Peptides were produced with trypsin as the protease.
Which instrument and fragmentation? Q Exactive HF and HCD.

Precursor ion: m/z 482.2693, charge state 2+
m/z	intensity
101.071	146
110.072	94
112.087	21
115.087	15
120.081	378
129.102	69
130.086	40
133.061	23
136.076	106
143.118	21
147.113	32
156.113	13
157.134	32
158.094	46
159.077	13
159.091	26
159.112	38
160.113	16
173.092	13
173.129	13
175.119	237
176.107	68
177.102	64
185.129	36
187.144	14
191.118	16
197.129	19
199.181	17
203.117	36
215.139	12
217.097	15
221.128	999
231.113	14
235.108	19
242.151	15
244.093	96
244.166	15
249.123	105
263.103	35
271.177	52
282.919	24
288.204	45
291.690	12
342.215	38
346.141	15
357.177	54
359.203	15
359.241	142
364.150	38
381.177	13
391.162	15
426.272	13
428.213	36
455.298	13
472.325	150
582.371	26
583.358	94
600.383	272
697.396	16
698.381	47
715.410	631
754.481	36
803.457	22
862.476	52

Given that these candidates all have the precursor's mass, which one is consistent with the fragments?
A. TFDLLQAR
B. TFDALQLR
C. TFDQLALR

C; TFDQLALR. Matched ions (b and y): 6 for A, 7 for B and 9 for C.

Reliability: 0.99
Assignments:
ion	m/z
imm(Q)	101.07
imm(R-NH3)	112.09
imm(F)	120.08
internal-LA-CO	157.13
y1-NH3	158.09
y1	175.12
internal-LA	185.13
a2	221.13
b2-H2O	231.11
internal-FD-CO	235.11
internal-QL	242.15
internal-DQ	244.09
b2	249.12
internal-FD	263.10
y2-NH3	271.18
y2	288.20
y3-NH3	342.22
b3-H2O	346.14
internal-DQL	357.18
y3	359.24
b3	364.15
internal-FDQ	391.16
internal-QLAL	426.27
internal-DQLA	428.21
y4-NH3	455.30
y4	472.33
y5-NH3	583.36
y5	600.38
y6-H2O	697.40
y6-NH3	698.38
y6	715.41
y7	862.48